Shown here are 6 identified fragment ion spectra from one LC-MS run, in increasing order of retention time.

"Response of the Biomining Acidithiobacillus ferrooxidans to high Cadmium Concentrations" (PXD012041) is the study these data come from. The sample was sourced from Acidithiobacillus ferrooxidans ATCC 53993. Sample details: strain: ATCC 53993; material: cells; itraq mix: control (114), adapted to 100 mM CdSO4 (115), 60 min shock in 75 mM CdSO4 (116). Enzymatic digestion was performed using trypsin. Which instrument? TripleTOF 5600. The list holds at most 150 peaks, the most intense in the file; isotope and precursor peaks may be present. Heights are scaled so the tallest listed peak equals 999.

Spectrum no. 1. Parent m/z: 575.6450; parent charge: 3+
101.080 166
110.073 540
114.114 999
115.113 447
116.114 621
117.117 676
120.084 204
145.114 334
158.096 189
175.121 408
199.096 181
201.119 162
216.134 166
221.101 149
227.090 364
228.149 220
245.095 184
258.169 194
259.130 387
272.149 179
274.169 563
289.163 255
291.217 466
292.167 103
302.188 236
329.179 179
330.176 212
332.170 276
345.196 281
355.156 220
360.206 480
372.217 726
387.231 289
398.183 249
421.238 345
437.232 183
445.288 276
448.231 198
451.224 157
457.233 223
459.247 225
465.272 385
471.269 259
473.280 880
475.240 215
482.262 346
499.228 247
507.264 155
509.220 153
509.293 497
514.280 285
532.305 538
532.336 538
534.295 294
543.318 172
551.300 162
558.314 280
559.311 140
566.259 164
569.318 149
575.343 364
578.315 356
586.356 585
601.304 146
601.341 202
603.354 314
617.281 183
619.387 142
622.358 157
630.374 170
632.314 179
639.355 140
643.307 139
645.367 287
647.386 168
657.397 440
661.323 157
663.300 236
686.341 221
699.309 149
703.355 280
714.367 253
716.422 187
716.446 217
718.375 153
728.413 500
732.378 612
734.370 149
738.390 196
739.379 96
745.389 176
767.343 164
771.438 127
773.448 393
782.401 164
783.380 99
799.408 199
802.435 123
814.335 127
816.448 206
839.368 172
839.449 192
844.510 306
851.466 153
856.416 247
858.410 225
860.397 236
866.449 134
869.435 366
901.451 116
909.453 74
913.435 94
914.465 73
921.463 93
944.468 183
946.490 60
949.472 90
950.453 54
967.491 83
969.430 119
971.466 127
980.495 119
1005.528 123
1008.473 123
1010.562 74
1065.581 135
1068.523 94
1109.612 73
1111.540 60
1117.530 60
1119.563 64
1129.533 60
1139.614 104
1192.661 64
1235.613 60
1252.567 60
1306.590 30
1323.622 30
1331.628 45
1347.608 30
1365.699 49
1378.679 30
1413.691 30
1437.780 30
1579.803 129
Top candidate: [+144.1021]-SQLIAAQHSIEEVR
Confidence: firm
Formula: C71[13C]3H125N22[15N]O24 | Matched intensity: 26% | Observed mass: 1723.913 Da | Order taken from the database: S1-Q2, A6-Q7, I10-V13
Peak annotations:
immonium H: 110.073
reporter ion: 114.114
reporter ion: 115.113
reporter ion: 116.114
reporter ion: 117.117
y(1)-NH3: 158.096
y(1): 175.121
b(2): 360.206
a(3): 445.288
b(3): 473.280
b(4): 586.356
y(5): 645.367
b(5): 657.397
y(6)-H2O: 714.367
y(6): 732.378
y(13)-H2O 2+: 738.390
y(7): 869.435
y(9): 1068.523
y(11)-NH3: 1235.613

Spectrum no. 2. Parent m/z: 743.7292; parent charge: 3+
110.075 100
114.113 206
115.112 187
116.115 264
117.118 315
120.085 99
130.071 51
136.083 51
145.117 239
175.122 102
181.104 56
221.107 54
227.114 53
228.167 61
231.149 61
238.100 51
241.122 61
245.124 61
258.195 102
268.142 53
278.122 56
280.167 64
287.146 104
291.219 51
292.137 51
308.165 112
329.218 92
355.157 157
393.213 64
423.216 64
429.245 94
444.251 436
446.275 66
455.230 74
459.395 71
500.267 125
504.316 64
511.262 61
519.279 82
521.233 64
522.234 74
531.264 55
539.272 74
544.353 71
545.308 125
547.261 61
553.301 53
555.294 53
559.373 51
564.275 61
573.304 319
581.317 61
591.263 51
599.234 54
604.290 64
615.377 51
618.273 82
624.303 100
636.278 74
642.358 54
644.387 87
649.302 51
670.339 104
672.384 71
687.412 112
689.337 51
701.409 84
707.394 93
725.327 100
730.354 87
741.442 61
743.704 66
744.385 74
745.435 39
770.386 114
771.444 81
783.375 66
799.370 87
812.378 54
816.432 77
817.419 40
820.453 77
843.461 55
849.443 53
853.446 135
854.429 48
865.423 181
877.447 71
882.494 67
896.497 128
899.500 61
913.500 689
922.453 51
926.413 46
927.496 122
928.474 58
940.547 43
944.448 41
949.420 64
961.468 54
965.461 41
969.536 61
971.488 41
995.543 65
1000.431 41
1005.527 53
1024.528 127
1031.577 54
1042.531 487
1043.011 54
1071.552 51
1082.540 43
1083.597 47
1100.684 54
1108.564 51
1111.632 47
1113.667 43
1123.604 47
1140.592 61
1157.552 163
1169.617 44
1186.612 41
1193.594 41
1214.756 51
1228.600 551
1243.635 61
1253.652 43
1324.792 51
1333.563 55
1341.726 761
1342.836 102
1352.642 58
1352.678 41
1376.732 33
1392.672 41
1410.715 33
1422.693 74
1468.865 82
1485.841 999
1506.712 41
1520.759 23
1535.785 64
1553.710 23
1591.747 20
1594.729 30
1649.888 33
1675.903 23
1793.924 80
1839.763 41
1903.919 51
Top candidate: [+144.1021]-YQTGILGVEEIPREHSTR
Confidence: good
Formula: C94[13C]3H157N28[15N]O31 | Matched intensity: 14% | Observed mass: 2228.166 Da | Order taken from the database: Y1-Q2, T3-I5, I11-P12, R13-E14, H15-T17
Peak annotations:
immonium H: 110.075
reporter ion: 114.113
reporter ion: 115.112
reporter ion: 116.115
reporter ion: 117.118
y(1): 175.122
y(6) 2+: 393.213
y(4): 500.267
b(3)-H2O: 519.279
b(5): 707.394
b(6): 820.453
y(7)-NH3: 865.423
y(8): 995.543
y(10): 1253.652
y(11): 1352.678
y(12)-NH3: 1392.672
y(15)-NH3: 1675.903
y(16): 1793.924

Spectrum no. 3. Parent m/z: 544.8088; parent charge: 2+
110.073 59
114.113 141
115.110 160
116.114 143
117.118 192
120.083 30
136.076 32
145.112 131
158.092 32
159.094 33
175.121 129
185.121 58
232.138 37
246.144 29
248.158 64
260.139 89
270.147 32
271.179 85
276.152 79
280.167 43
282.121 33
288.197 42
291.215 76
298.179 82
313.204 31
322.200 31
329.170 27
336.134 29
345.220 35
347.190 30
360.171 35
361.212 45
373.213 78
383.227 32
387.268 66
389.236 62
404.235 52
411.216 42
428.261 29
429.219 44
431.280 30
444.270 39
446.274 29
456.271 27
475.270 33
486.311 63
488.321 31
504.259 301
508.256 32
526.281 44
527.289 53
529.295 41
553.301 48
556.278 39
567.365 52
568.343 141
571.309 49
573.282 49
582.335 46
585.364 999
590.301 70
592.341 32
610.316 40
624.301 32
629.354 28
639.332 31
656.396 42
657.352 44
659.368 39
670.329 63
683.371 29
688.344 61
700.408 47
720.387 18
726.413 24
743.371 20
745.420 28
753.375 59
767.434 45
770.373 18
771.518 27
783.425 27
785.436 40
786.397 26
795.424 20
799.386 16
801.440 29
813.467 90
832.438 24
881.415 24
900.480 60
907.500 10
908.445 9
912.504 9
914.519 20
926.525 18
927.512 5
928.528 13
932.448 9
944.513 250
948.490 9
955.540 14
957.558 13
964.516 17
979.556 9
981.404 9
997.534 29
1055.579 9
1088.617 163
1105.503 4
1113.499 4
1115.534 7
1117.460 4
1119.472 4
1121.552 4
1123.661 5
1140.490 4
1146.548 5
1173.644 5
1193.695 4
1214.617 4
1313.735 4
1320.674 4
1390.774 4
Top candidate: [+144.1021]-MLDPSLLR
Confidence: firm
Formula: C45[13C]3H85N12[15N]O13S | Matched intensity: 50% | Observed mass: 1087.603 Da | Order taken from the database: none
Peak annotations:
reporter ion: 114.113
reporter ion: 115.110
reporter ion: 116.114
reporter ion: 117.118
cleaved tag: 145.112
y(1)-NH3: 158.092
y(1): 175.121
a(1): 248.158
y(2)-NH3: 271.179
b(1): 276.152
PSL-H2O internal: 280.167
PSL internal: 298.179
b(2): 389.236
y(4): 488.321
b(3): 504.259
y(5)-H2O: 567.365
y(5)-NH3: 568.343
y(5): 585.364
b(5)-H2O: 670.329
y(6)-NH3: 683.371
b(5): 688.344
y(6): 700.408
b(6)-H2O: 783.425
b(6): 801.440
y(7): 813.467
b(7): 914.519

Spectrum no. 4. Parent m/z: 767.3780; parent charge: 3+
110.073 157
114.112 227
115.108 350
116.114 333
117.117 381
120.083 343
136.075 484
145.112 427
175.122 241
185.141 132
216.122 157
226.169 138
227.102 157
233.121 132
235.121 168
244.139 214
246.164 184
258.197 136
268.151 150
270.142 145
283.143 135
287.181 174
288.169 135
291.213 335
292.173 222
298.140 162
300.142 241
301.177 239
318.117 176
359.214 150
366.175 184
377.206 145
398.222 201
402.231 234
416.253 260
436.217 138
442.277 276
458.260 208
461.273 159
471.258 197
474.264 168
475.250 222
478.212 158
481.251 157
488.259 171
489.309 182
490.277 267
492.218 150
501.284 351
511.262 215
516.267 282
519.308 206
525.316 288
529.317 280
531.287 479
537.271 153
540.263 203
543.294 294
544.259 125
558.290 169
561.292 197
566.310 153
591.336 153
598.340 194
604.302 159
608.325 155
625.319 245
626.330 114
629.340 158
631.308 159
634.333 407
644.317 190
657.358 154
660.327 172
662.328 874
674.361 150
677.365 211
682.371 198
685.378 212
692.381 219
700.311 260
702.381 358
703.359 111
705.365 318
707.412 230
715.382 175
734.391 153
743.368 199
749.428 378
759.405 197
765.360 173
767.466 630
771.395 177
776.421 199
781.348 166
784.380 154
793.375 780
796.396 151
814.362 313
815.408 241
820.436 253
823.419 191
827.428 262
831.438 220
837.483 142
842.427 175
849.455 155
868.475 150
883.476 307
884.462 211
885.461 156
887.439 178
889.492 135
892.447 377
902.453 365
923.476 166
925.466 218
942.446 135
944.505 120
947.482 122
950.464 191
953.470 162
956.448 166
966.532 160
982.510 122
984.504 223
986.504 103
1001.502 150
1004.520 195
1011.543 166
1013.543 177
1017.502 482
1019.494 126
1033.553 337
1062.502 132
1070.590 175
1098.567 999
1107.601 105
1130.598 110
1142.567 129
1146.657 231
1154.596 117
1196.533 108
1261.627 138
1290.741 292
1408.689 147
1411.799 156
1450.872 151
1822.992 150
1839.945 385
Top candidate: [+144.1021]-TIDGMMVFYPVAENIHYR
Confidence: firm
Formula: C102[13C]3H158N25[15N]O28S2 | Matched intensity: 26% | Observed mass: 2299.112 Da | Order taken from the database: T1-D3, A12-E13, N14-I15, H16-Y17
Peak annotations:
immonium H: 110.073
reporter ion: 114.112
reporter ion: 115.108
reporter ion: 116.114
reporter ion: 117.117
immonium F: 120.083
immonium Y: 136.075
cleaved tag: 145.112
y(1): 175.122
b(3): 474.264
y(3): 475.250
b(4): 531.287
y(10) 2+: 631.308
b(5)-H2O: 644.317
b(5): 662.328
y(5): 702.381
b(6): 793.375
b(7): 892.447
y(7): 902.453
y(8)-NH3: 984.504
y(8): 1001.502
y(17)-NH3 2+: 1019.494
y(9): 1098.567
y(10): 1261.627
y(11): 1408.689

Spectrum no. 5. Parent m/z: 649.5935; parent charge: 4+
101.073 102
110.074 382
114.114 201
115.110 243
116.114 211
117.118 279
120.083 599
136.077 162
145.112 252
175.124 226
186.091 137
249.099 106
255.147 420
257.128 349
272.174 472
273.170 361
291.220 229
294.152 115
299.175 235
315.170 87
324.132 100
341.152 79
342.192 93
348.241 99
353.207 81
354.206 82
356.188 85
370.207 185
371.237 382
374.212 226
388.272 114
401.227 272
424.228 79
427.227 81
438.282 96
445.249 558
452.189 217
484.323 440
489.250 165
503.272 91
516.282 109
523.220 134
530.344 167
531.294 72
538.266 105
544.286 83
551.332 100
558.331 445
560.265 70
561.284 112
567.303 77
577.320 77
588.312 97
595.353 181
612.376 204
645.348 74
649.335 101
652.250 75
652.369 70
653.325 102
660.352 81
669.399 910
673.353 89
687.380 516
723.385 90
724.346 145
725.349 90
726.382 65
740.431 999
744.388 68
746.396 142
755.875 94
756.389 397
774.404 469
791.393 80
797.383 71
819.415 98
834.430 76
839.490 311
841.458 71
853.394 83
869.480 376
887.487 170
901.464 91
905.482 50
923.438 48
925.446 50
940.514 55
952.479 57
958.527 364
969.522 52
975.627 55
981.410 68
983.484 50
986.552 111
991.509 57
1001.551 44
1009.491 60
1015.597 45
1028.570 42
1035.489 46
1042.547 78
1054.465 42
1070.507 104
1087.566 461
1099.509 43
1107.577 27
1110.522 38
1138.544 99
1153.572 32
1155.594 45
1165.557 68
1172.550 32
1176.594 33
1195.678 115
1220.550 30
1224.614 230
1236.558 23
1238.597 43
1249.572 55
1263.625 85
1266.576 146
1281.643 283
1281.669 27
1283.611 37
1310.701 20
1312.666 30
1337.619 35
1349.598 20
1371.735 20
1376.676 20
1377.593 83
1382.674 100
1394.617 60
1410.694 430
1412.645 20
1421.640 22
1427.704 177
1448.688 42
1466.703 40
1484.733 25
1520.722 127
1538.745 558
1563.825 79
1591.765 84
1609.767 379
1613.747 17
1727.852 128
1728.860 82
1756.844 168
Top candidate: [+144.1021]-QTAIESLAEHGEQAFVAGQLVPR
Confidence: firm
Formula: C111[13C]3H183N32[15N]O36 | Matched intensity: 57% | Observed mass: 2594.345 Da | Order taken from the database: P22-R23
Peak annotations:
reporter ion: 114.114
reporter ion: 115.110
reporter ion: 116.114
reporter ion: 117.118
immonium F: 120.083
y(2)-NH3: 255.147
y(2): 272.174
b(1): 273.170
y(3)-NH3: 354.206
VAGQ internal: 356.188
AGQL internal: 370.207
y(3): 371.237
b(2): 374.212
b(3): 445.249
y(4): 484.323
b(4): 558.331
y(5)-NH3: 595.353
y(5): 612.376
y(6)-NH3: 652.369
y(6): 669.399
b(5): 687.380
y(7): 740.431
b(6)-H2O: 756.389
b(6): 774.404
y(15) 2+: 819.415
b(7)-H2O: 869.480
b(7): 887.487
b(8)-H2O: 940.514
b(8): 958.527
b(18)-H2O 2+: 983.484
b(9): 1087.566
b(10): 1224.614
b(11)-H2O: 1263.625
b(11): 1281.643
y(13): 1371.735
b(12): 1410.694
b(13)-H2O: 1520.722
b(13): 1538.745
b(14)-H2O: 1591.765
b(14): 1609.767
a(15): 1728.860
b(15): 1756.844

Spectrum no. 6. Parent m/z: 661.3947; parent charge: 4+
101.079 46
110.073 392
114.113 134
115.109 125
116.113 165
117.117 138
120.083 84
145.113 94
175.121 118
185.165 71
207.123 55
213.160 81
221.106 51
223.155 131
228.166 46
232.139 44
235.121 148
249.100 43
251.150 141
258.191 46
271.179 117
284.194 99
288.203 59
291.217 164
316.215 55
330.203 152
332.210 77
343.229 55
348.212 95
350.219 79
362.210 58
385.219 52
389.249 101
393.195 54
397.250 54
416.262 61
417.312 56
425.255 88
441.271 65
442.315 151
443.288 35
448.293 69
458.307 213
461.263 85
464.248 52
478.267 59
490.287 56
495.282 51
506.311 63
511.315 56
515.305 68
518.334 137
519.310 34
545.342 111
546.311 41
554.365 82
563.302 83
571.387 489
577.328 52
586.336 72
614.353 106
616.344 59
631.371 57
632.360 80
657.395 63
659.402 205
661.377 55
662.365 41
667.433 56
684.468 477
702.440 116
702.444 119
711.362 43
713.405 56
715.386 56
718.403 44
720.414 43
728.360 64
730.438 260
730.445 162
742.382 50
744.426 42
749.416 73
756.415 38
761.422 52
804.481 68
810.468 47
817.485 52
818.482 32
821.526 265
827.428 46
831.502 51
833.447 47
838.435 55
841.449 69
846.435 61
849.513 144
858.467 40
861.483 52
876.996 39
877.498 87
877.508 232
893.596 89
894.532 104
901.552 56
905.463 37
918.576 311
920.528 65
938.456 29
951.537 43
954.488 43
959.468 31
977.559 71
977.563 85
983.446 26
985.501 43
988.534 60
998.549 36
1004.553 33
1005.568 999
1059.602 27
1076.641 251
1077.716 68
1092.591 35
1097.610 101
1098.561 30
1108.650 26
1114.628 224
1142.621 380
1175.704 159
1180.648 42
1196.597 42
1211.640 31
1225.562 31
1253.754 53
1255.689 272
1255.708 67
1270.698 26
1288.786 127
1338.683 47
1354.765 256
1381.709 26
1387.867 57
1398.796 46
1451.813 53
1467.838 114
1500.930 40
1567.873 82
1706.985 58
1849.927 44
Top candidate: [+144.1021]-K[+144.1021]QNAFQHLVLVASPHILGLLR
Confidence: firm
Formula: C117[13C]6H204N34[15N]2O28 | Matched intensity: 53% | Observed mass: 2641.550 Da | Order taken from the database: Q2-N3, A12-S13, G18-L19
Peak annotations:
immonium H: 110.073
reporter ion: 114.113
reporter ion: 115.109
reporter ion: 116.113
reporter ion: 117.117
immonium F: 120.083
y(1): 175.121
LV internal: 213.160
y(2)-NH3: 271.179
LVA internal: 284.194
y(2): 288.203
b(3) 2+: 330.203
HLV internal: 350.219
b(1): 417.312
y(4)-NH3: 441.271
y(4): 458.307
y(5)-NH3: 554.365
b(7)-NH3 2+: 563.302
y(5): 571.387
b(3): 659.402
y(6)-NH3: 667.433
y(6): 684.468
a(4): 702.444
b(4)-NH3: 713.405
b(4): 730.445
b(12)-H2O 2+: 810.468
y(7): 821.526
a(5): 849.513
b(5): 877.508
y(8)-NH3: 901.552
y(8): 918.576
a(6): 977.563
b(6)-NH3: 988.534
b(6): 1005.568
y(10)-NH3: 1059.602
y(10): 1076.641
a(7): 1114.628
b(7): 1142.621
y(11): 1175.704
b(8): 1255.708
y(12): 1288.786
b(9): 1354.765
y(13): 1387.867
b(10): 1467.838
y(14): 1500.930
b(13)-H2O: 1706.985